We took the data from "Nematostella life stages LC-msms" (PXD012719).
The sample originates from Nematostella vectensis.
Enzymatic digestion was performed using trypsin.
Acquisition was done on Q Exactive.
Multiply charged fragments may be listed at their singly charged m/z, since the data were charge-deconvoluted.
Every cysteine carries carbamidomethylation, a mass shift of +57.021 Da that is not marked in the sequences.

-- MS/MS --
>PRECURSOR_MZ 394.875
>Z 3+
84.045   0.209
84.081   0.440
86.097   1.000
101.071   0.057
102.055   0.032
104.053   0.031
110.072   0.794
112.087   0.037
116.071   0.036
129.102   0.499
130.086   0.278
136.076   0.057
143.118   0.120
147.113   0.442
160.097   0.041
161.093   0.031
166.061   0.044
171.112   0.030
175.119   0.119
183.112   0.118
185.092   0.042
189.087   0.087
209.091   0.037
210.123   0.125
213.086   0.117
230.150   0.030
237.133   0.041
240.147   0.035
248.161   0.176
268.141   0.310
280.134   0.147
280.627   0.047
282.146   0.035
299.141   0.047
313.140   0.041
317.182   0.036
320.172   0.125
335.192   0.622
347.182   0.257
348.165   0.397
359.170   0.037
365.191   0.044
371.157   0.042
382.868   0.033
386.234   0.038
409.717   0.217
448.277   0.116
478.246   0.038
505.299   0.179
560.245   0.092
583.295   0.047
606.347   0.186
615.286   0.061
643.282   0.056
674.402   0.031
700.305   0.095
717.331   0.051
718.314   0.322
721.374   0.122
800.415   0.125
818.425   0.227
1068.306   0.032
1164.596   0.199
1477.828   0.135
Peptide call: QVHPDTGISTK
Match confidence: very high
Lower-ranked matches: none close
Mods: none; Monoisotopic mass: 1181.6041 Da; Explained intensity: 81%; Taxon: Nematostella vectensis; Neutral mass: 1181.603 Da; Order not fixed by the main ion series: Q1-V2
Fragment ions: 147.113 y1 +K | 248.161 y2 +T | 335.192 y3 +S | 448.277 y4 +I | 505.299 y5 +G | 606.347 y6 +T | 721.374 y7 +D | 818.425 y8 +P | 409.717 y8^2 | 478.246 y9^2 +H | 365.191 b3 +QVH | 129.102 y1-H2O | 130.086 y1-NH3 | 230.150 y2-H2O | 116.071 y2-NH3^2 | 317.182 y3-H2O | 800.415 y8-H2O | 210.123 b2-H2O | 347.182 b3-H2O | 348.165 b3-NH3 | 560.245 b5-NH3 | 280.134 b5-H2O^2 | 280.627 b5-NH3^2 | 717.331 b7-H2O | 718.314 b7-NH3 | 359.170 b7-H2O^2 | 101.071 a1 | 143.118 internal GI-CO | 161.093 internal ST-CO | 171.112 internal GI | 185.092 internal PD-CO | 189.087 internal ST | 213.086 internal PD | 237.133 internal VH | 371.157 internal PDTG | 84.045 imm Q-NH3 | 84.081 imm K-NH3 | 86.097 imm L/I | 110.072 imm H